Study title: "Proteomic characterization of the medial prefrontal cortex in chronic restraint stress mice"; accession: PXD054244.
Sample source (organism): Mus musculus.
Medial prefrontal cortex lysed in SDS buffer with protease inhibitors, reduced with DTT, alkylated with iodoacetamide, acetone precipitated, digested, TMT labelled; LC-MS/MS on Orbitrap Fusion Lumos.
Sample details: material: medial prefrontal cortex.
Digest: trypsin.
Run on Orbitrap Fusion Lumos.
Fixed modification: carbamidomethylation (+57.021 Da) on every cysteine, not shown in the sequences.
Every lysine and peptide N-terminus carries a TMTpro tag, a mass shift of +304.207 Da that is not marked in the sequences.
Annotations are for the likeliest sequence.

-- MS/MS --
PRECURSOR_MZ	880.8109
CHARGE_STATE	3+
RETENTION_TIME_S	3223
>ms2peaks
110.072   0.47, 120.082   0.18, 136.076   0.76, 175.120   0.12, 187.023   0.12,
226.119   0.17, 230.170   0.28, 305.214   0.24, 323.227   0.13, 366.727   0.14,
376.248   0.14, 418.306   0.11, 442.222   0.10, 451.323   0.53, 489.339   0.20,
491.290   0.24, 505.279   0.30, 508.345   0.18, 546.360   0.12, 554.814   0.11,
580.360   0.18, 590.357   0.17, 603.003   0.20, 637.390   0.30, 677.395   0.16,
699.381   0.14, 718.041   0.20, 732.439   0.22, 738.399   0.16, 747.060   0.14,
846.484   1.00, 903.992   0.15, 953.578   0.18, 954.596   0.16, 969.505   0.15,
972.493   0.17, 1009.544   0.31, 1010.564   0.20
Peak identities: 136.08 = imm(Y), 305.21 = intact tag, 376.25 = b1, 451.32 = y1, 489.34 = b2, 546.36 = b3, 580.36 = y2, 637.39 = y3, 732.44 = b4, 846.48 = b5, 1009.54 = b6
ID: ALGWNYVSTLASEGSYGEK
Probability: 0.90
Modifications: only the fixed ones | Theoretical neutral mass: 2639.3728 Da | Share of listed intensity explained: 45% | Cleavages seen: 9 of 18 | Source protein: Metabotropic glutamate receptor 7 (Grm7, Q68ED2)